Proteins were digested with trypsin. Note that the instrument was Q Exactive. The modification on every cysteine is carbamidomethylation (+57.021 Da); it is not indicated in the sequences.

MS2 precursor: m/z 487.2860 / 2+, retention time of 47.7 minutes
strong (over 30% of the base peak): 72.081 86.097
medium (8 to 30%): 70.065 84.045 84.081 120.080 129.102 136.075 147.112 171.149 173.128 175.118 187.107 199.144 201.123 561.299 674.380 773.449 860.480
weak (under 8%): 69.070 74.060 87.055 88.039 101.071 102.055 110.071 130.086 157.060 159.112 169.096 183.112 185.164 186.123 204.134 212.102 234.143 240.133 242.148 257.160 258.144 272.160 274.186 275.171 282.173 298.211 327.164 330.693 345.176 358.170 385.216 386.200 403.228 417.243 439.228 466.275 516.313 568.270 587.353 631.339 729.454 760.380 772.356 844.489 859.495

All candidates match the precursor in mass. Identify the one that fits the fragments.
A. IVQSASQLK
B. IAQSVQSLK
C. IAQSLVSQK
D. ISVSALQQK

D
Matched b and y ions stand at 2 for A, 2 for B, 3 for C and 9 for D.

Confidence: confident, 99%
Annotation: 72.081 = V immonium, 84.045 = Q-NH3 immonium, 84.081 = K-NH3 immonium, 86.097 = L/I immonium, 101.071 = Q immonium, 129.102 = y1-H2O, 130.086 = y1-NH3, 147.112 = y1, 159.112 = int. SV-CO, 169.096 = int. SV-H2O, 173.128 = a2, 183.112 = b2-H2O, 187.107 = int. SV, 201.123 = b2, 242.148 = int. LQ, 257.160 = y2-H2O, 258.144 = y2-NH3, 272.160 = int. SAL, 275.171 = y2, 345.176 = int. SVSA, 385.216 = y3-H2O, 386.200 = y3-NH3, 403.228 = y3, 516.313 = y4, 587.353 = y5, 674.380 = y6, 773.449 = y7, 860.480 = y8